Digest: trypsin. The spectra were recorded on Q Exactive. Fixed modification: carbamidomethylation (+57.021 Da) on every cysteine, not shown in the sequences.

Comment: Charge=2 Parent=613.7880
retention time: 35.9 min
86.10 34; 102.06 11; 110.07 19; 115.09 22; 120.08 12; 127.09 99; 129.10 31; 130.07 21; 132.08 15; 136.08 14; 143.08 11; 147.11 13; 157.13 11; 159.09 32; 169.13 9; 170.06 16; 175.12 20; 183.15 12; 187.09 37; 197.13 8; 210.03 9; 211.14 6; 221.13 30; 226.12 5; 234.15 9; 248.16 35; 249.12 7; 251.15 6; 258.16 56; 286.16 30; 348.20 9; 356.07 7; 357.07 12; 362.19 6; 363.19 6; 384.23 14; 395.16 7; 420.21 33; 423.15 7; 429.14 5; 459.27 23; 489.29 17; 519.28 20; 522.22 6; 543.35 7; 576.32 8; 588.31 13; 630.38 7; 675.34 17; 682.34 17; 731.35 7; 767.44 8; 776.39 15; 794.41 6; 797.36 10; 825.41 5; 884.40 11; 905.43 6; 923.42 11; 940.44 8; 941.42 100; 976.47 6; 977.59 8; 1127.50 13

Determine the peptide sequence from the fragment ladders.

Precursor: m/z 613.7880; charge: 2+; neutral mass: 1225.561 Da.

Beginning at water plus a proton (19.018), read the y ions from the C-terminus:
y1 147.11: +128.09 = K
y2 248.16: +101.05 = T
y3 363.19: +115.03 = D
y4 420.21: +57.02 = G
y5 519.28: +99.07 = V
y6 682.34: +163.06 = Y
y7 797.36: +115.02 = D
y8 884.40: +87.04 = S
y9 941.42: +57.02 = G
y10 1127.50: +186.08 = W
Spacing between the final y ion and MH+: 99.07 = V

The assignment is VWGSDYVGDTK, and calculation gives its mass as 1225.562 Da.

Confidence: secure
Peak annotations: 129.10 [y1-H2O], 136.08 [Imm-Y], 147.11 [y1], 159.09 [Imm-W], 248.16 [y2], 258.16 [a2], 286.16 [b2], 363.19 [y3], 420.21 [y4], 423.15 [internal GSDY], 519.28 [y5], 682.34 [y6], 797.36 [y7], 884.40 [y8], 923.42 [y9-H2O], 941.42 [y9], 1127.50 [y10]